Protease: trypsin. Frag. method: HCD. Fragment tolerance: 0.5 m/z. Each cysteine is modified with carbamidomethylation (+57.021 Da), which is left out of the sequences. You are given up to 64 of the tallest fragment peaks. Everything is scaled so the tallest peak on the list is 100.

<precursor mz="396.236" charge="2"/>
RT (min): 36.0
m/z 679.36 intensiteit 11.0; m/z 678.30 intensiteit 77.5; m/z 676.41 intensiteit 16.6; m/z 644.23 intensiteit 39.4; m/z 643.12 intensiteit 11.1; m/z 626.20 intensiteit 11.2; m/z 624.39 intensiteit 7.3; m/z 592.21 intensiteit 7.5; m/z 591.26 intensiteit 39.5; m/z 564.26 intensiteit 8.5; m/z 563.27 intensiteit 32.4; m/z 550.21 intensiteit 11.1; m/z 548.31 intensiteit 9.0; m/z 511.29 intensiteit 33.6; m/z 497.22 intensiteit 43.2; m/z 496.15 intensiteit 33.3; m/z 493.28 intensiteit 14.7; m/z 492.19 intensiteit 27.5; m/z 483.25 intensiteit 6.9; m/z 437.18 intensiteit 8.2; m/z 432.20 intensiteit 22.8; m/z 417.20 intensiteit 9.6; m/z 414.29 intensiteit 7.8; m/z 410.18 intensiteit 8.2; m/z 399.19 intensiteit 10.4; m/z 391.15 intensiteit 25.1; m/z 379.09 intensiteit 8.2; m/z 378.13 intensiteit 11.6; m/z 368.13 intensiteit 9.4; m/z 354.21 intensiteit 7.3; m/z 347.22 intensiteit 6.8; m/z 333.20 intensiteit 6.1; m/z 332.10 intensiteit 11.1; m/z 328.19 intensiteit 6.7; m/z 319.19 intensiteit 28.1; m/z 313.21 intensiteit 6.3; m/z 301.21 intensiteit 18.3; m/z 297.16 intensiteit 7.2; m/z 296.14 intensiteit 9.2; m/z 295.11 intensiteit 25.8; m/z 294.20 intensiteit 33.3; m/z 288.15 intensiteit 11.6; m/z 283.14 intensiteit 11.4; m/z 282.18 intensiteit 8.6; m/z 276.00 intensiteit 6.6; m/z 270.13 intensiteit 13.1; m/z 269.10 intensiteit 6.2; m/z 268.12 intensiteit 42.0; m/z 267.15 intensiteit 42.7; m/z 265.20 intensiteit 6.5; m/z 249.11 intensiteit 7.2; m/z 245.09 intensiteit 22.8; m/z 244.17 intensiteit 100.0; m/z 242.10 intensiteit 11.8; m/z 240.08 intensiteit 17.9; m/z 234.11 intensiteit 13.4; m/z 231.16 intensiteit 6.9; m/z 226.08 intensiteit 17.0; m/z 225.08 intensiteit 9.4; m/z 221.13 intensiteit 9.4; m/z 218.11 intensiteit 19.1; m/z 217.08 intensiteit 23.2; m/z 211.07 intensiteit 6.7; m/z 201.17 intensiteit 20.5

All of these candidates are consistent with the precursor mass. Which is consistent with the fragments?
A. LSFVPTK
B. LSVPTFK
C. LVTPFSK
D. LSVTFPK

Candidate D. b and y ions matched: 4 for A, 6 for B, 3 for C and 8 for D.

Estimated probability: 99%
Labelled peaks: b2 201.17; y2-H2O 226.08; y2 244.17; b3-H2O 282.18; y3 391.15; y4 492.19; b5 548.31; y5 591.26; y5 iso1 592.21; y6 678.30; y6 iso1 679.36